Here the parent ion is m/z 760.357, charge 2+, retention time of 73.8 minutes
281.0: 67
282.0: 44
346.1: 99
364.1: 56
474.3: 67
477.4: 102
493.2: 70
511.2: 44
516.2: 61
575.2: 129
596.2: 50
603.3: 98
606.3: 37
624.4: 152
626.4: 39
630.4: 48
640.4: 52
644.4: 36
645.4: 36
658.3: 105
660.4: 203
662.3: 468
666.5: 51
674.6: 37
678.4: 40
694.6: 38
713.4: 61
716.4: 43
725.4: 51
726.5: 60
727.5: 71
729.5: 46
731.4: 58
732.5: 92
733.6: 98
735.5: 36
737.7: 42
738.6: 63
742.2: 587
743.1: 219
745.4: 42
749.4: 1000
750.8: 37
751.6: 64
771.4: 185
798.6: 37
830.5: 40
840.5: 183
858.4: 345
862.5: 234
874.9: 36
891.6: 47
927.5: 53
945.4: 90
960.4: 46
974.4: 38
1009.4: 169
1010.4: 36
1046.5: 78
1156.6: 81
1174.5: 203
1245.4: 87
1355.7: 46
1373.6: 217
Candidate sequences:
1) FESFFLSSTQAQQ (confidence 99%)
Modifications: none; Formula: C69H98N16O23; Matched intensity: 59%; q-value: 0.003; Peptide ends: one end was not made by the enzyme
Ion assignments:
mz,ion
474.3,y4
575.2,y5
662.3,y6
749.4,y7
862.5,y8
1009.4,y9
1156.6,y10
364.1,b3
511.2,b4
658.3,b5
771.4,b6
858.4,b7
945.4,b8
1046.5,b9
1174.5,b10
1245.4,b11
1373.6,b12
644.4,y6-H2O
731.4,y7-H2O
493.2,b4-H2O
640.4,b5-H2O
840.5,b7-H2O
927.5,b8-H2O
630.4,a5
830.5,a7
346.1,y3 or b3-H2O
1010.4,y9 M+1

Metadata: Digestion of the proteins employed trypsin. Instrument: LTQ Orbitrap Velos; fragmentation: CID. MS2 resolution: low (0.5 m/z tolerance).